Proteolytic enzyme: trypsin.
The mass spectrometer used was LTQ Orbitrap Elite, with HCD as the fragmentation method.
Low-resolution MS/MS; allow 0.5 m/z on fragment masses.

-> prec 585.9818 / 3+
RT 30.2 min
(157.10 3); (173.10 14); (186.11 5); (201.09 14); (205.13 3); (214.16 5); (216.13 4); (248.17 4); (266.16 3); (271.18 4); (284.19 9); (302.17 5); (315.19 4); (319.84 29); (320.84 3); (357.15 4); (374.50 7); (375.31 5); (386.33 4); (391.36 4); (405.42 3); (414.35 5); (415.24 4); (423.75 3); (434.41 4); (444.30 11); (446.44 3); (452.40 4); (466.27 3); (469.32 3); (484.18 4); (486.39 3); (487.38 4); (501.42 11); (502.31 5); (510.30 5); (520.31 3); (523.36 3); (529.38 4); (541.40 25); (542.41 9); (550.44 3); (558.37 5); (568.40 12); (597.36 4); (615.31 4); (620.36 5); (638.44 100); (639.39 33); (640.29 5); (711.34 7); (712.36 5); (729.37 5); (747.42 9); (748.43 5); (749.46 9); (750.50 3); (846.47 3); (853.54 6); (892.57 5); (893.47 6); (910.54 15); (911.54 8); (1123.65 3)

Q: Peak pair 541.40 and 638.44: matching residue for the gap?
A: The spacing of 97.04 matches proline (P), whose residue mass is 97.05.

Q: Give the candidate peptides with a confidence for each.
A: VTTMSINVGSQPPPVTK (firm, 99%)

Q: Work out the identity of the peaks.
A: 173.10 = a2; 201.09 = b2; 248.17 = y2; 271.18 = y5++; 284.19 = b3-H2O; 302.17 = b3; 319.84 = y6++; 423.75 = b8++; 444.30 = y4; 452.40 = b9++; 520.31 = b5; 523.36 = y5-H2O; 541.40 = y5; 542.41 = y5 isotope; 615.31 = b6-H2O; 638.44 = y6; 639.39 = y6 isotope; 729.37 = b7-H2O; 747.42 = b7; 749.46 = y7-NH3; 750.50 = y7-NH3 isotope; 846.47 = b8; 853.54 = y8; 892.57 = y9-H2O; 893.47 = y9-NH3; 910.54 = y9; 911.54 = y9 isotope; 1123.65 = y11

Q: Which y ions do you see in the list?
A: y2, y4, y5, y6, y8, y9 and y11.